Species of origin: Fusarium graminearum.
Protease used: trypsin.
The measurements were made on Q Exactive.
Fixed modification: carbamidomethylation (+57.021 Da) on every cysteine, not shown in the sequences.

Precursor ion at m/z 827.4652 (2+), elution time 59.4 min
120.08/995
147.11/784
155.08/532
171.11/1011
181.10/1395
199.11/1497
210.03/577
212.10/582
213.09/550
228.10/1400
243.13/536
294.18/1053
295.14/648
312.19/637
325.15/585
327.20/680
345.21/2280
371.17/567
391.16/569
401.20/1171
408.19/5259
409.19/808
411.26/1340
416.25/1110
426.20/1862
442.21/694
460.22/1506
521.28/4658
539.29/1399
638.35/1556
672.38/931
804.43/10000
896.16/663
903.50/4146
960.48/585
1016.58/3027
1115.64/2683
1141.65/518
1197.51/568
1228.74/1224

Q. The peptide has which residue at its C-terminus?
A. Lysine, i.e. K.

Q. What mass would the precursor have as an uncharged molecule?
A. Neutral mass: 1652.916 Da; formula: (m/z − 1.00728) × 2.

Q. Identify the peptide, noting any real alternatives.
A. (ac)-ANPTLVIVPGSFAPTK (0.99)

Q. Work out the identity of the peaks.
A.
| m/z | ion |
|---|---|
| 147.11 | y1 |
| 345.21 | y3 |
| 416.25 | y4 |
| 804.43 | y8 |
| 903.50 | y9 |
| 1016.58 | y10 |
| 1115.64 | y11 |
| 1228.74 | y12 |
| 228.10 | b2 |
| 325.15 | b3 |
| 426.20 | b4 |
| 539.29 | b5 |
| 638.35 | b6 |
| 327.20 | y3-H2O |
| 408.19 | b4-H2O |
| 521.28 | b5-H2O |
| 155.08 | internal-PG |
| 171.11 | internal-PT-CO |
| 181.10 | internal-PT-H2O |
| 199.11 | internal-PT |
| 212.10 | internal-NP |
| 294.18 | internal-PTL-H2O |
| 312.19 | internal-PTL |
| 411.26 | internal-PTLV |
| 460.22 | internal-PGSFA |
| 120.08 | imm(F) |

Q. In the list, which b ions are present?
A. b2, b3, b4, b5 and b6.

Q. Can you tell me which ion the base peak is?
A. The m/z 804.43 peak is y8, meaning the last 8 residues (PGSFAPTK), charge 1+.